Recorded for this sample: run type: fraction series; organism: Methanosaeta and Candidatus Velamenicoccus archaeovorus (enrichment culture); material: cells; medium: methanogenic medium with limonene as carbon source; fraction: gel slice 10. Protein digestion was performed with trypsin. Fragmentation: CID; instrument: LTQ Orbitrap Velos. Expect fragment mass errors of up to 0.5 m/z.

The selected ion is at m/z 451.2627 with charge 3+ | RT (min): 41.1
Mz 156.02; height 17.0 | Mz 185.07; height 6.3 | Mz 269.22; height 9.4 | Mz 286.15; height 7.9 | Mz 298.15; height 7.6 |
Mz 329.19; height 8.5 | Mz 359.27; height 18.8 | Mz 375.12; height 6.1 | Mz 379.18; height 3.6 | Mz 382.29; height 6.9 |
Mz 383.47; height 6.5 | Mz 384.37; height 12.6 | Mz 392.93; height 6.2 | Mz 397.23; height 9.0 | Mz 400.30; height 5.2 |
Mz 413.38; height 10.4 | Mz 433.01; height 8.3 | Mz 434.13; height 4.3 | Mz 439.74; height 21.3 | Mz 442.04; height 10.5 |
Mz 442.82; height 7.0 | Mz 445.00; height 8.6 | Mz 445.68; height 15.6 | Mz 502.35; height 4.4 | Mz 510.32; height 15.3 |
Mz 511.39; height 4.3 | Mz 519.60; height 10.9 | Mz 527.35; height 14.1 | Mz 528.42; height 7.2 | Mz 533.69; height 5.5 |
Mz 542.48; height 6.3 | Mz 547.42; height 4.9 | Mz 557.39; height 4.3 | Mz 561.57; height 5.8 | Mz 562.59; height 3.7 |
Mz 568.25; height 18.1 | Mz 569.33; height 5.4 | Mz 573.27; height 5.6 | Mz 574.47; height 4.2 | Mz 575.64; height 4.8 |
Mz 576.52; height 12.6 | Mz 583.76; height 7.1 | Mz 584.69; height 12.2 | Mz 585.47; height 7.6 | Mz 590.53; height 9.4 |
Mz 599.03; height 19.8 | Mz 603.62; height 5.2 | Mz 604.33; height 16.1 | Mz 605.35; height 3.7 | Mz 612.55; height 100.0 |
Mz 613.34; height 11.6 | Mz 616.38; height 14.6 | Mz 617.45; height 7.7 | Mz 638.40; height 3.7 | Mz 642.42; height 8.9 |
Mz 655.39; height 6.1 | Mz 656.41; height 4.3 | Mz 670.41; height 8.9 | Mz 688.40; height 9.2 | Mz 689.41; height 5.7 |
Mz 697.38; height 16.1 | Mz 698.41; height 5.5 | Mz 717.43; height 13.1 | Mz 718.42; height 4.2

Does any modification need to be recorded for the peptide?
No, nothing to report.

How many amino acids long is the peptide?
The peptide has 11 residues.

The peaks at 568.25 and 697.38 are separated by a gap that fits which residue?
Observed 129.13, residue mass 129.04, matched to glutamate (E).

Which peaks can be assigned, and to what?
m/z 612.55: y10^2+
m/z 599.03: b10^2+
m/z 568.25: y4
m/z 156.02: y1
m/z 697.38: y5
m/z 510.32: y8-H2O^2+ or b5-NH3
m/z 527.35: b5
m/z 519.60: y8^2+
m/z 413.38: y6^2+
m/z 269.22: y2
m/z 397.23: b4-NH3
m/z 298.15: b3-NH3
m/z 382.29: y3
m/z 542.48: b9^2+
m/z 655.39: b6
m/z 698.41: y5 iso1
m/z 569.33: y4 iso1

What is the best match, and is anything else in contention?
KGEVIKEWIIH
ID confidence: 99%

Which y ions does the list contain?
y1, y2, y3, y4, y5, y6, y8 and y10.